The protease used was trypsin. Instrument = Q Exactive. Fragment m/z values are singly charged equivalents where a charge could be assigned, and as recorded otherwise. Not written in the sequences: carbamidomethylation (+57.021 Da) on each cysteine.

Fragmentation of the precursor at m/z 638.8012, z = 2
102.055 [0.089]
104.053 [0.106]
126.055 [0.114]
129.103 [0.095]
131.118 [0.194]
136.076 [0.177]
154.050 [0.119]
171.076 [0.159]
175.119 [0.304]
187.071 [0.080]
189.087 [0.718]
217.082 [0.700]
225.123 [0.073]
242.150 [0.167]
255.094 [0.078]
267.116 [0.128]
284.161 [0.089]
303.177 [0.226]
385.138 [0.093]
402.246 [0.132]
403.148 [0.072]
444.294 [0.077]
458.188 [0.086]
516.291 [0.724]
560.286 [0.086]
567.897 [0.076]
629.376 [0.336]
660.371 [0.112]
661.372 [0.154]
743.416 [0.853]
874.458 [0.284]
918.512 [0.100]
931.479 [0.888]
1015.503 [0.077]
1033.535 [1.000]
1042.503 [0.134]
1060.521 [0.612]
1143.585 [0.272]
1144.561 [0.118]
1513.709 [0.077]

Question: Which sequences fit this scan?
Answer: SEEGMNINVQR, probability 99%

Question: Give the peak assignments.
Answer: 175.12 = y1, 303.18 = y2, 402.25 = y3, 516.29 = y4, 629.38 = y5, 743.42 = y6, 874.46 = y7, 931.48 = y8, 1060.52 = y9, 217.08 = b2, 403.15 = b4, 1042.50 = y9-18, 385.14 = b4-18, 189.09 = a2, 187.07 = int EG, 102.06 = imm. E, 104.05 = imm. M

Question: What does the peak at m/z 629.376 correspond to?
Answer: The peak at m/z 629.376 is the ion y5, which here means the last 5 residues (INVQR), charge 1+.

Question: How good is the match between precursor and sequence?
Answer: Using the theoretical m/z of 638.8012, one obtains an error of +0.1 ppm.